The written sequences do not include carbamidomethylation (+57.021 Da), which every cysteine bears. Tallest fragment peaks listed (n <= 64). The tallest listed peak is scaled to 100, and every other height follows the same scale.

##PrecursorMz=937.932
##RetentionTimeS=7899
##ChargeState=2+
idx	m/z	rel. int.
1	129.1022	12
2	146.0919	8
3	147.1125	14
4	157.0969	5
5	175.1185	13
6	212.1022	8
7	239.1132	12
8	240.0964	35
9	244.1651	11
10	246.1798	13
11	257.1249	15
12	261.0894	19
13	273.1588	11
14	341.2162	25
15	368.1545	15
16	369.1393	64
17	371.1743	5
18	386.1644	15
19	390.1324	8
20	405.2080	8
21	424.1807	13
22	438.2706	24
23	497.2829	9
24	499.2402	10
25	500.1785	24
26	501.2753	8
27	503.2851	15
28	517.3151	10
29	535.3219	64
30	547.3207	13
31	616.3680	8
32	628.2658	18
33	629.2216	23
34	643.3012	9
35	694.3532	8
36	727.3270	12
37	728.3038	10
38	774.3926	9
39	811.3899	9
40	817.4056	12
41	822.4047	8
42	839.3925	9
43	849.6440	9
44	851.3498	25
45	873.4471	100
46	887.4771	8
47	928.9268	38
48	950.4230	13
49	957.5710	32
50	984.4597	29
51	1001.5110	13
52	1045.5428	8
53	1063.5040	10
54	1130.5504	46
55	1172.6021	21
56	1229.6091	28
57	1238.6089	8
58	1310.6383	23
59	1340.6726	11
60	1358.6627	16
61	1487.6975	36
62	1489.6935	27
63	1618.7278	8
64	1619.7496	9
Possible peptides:
1) QQEMEVEQPCIQEVK (0.99)
Molecular formula: C77H127N21O29S2
Calculated mass: 1873.8550 Da
Intensity explained: 51%
Protein match: SR-related and CTD-associated factor 4 (SCAF4, O95104)
Protein positions: 411-425
Order taken from the database: P9-C10, Q12-E13
Assignments:
  147.1125 y1
  246.1798 y2
  503.2851 y4
  616.3680 y5
  873.4471 y7
  1001.5110 y8
  1130.5504 y9
  1229.6091 y10
  1358.6627 y11
  1489.6935 y12
  1618.7278 y13
  257.1249 b2
  386.1644 b3
  129.1022 y1-18
  1340.6726 y11-18
  239.1132 b2-18
  240.0964 b2-17
  368.1545 b3-18
  369.1393 b3-17
  500.1785 b4-17
  629.2216 b5-17
  728.3038 b6-17
  928.9268 p-18(2+)
  261.0894 internal-EM
  371.1743 internal-PCI
  390.1324 internal-EME

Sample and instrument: The biological source of the sample is Homo sapiens. Sample conditions: strain: K562; treatment: none (nuclear proteome); extract: nuclear extract, FASP digest; method: label-free, SAX fractionation; fraction: SAX pH 11. Tandem mass spectra were obtained by HCD.